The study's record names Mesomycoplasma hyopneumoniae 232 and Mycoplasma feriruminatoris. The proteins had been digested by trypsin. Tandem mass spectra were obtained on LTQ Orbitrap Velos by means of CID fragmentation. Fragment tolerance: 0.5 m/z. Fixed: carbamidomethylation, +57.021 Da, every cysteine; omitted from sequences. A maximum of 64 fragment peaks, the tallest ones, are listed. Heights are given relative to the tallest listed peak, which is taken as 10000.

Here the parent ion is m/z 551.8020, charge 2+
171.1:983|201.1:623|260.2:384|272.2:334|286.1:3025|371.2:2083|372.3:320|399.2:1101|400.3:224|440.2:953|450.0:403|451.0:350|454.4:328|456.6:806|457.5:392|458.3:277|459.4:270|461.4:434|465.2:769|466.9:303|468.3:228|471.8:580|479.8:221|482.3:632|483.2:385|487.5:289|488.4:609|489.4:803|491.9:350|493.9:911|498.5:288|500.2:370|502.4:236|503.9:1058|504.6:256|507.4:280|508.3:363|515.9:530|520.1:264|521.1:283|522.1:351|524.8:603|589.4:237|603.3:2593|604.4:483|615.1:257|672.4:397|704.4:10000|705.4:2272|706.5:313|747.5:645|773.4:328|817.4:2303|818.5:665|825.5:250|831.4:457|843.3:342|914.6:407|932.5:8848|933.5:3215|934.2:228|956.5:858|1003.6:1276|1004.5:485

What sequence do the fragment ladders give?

The precursor is at m/z 551.8020, its charge is 2+, and its neutral mass is 1101.589 Da.

The y series goes from the C-terminus, and its starting value is water plus a proton (19.018):
y2 260.2: +241.2 = perhaps K/Q + L/I (order unknown)
y4 488.4: +228.2 = perhaps D + L/I, or E + V, or M + P, or N + N (order unknown)
y5 603.3: +114.9 = D
y6 704.4: +101.1 = T
y7 817.4: +113.0 = L/I
y8 932.5: +115.1 = D
y9 1003.6: +71.1 = A
Delta (MH+ - last y): 99.0 = V

b ladder (N-terminus first), start = proton (1.007):
b2 171.1: +170.1 = perhaps A + V, or G + L/I (order unknown)
b3 286.1: +115.0 = D
b4 399.2: +113.1 = L/I
b5 500.2: +101.0 = T
b? 843.3: +343.1 = an unassigned stretch
b? 956.5: +113.2 = L/I
Gap between the last b ion and the whole peptide (MH+, less water): 128.1 = K/Q

Sequence with mass gaps: VADLTD[gap 228.2]L(K/Q). L = Leu or Ile.

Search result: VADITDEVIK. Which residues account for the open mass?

- EV: calculated 228.111, observed 228.2
Peptide mass: 1101.592 Da (calculated).

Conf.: firm
What each peak is:
y2	260.2
y4	488.4
y5	603.3
y6	704.4
y7	817.4
y8	932.5
y9	1003.6
b2	171.1
b3	286.1
b4	399.2
b5	500.2
b8	843.3
b9	956.5
y8-H2O	914.6
b5-H2O	482.3
b8-H2O	825.5
a4	371.2
b4 isotope	400.3
y5 isotope	604.4
y6 isotope	705.4
y7 isotope	818.5
y8 isotope	933.5
y9 isotope	1004.5